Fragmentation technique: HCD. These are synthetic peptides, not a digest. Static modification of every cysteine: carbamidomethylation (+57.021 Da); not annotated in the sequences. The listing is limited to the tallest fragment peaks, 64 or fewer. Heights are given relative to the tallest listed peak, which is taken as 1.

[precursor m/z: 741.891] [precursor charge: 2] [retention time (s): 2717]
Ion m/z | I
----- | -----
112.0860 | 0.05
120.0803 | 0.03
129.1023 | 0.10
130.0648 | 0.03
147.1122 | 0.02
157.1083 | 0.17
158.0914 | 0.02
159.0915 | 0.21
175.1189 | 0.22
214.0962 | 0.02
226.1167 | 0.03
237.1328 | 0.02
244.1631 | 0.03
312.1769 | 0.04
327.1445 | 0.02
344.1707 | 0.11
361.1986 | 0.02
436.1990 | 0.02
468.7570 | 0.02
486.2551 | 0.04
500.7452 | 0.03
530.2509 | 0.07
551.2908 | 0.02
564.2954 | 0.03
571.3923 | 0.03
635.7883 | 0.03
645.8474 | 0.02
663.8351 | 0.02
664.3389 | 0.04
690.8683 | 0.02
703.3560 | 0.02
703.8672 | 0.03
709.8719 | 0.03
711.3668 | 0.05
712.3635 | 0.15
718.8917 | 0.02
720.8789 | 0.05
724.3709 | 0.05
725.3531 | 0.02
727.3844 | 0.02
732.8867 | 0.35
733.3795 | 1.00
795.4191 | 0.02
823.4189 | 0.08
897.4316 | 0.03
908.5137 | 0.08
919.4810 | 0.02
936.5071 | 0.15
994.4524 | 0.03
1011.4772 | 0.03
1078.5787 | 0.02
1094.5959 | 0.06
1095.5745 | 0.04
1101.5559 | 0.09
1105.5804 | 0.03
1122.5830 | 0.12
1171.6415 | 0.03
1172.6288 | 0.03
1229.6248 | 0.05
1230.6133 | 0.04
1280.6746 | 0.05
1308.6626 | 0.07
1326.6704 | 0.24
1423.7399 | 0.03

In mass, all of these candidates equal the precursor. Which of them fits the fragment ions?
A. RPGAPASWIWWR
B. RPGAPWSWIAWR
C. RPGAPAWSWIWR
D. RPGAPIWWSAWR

RPGAPASWIWWR, labeled A.

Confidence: confident
What each peak is: {"175.1189": "y1", "361.1986": "y2", "1101.5559": "y8", "551.2908": "y8²⁺", "1229.6248": "y10", "1326.6704": "y11", "663.8351": "y11²⁺", "823.4189": "b8", "936.5071": "b9", "468.7570": "b9²⁺", "1122.5830": "b10", "1308.6626": "b11", "157.1083": "y1-H2O", "158.0914": "y1-NH3", "344.1707": "y2-NH3", "530.2509": "y3-NH3", "237.1328": "b2-NH3", "919.4810": "b9-NH3", "908.5137": "a9", "1094.5959": "a10", "1280.6746": "a11", "732.8867": "prec-H2O²⁺", "733.3795": "prec-NH3²⁺", "226.1167": "internal-PGA", "112.0860": "imm(R-NH3)", "159.0915": "imm(W)"}